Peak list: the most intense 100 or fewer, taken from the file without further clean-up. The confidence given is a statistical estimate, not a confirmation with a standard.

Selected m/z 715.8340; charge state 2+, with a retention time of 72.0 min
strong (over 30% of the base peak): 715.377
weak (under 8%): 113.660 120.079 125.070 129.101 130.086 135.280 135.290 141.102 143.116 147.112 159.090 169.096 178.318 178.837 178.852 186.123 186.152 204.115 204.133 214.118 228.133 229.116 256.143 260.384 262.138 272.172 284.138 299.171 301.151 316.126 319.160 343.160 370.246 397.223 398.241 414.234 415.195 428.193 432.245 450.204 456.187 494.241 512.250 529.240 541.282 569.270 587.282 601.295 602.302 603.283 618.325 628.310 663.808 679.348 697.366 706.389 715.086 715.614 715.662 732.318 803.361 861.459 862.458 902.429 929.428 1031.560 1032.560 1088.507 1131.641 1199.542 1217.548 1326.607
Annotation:
m/z 147.112: y1 +K
m/z 262.138: y2 +D
m/z 603.283: y4 +C[Nethylmaleimide]I
m/z 732.318: y5 +E
m/z 803.361: y6 +A
m/z 902.429: y7 +V
m/z 1088.507: y8 +W
m/z 1217.548: y9 +E
m/z 214.118: b2 +NV
m/z 343.160: b3 +E
m/z 529.240: b4 +W
m/z 628.310: b5 +V
m/z 129.101: y1-18
m/z 130.086: y1-17
m/z 1199.542: y9-18
m/z 186.123: a2
m/z 415.195: internal-VEW
m/z 159.090: Imm-W
Top hit: NVEWVAEC[Nethylmaleimide]IDK
ID confidence: secure
Modifications: N-ethylmaleimide on C8 | Elemental formula: C63H95N15O21S | Monoisotopic mass: 1429.6548 Da | Mass error: -0.9 ppm | Bonds covered: 8 of 10 | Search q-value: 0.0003

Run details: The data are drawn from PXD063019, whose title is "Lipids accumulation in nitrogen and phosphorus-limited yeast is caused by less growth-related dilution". Species listed for the study: Yarrowia lipolytica and Rhodotorula toruloides. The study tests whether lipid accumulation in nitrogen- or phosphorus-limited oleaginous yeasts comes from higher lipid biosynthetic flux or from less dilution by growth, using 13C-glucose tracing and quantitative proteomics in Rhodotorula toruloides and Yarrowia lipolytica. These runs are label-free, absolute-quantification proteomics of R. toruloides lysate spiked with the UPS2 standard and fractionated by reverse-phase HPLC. Digested with trypsin. Tandem mass spectra were obtained by HCD.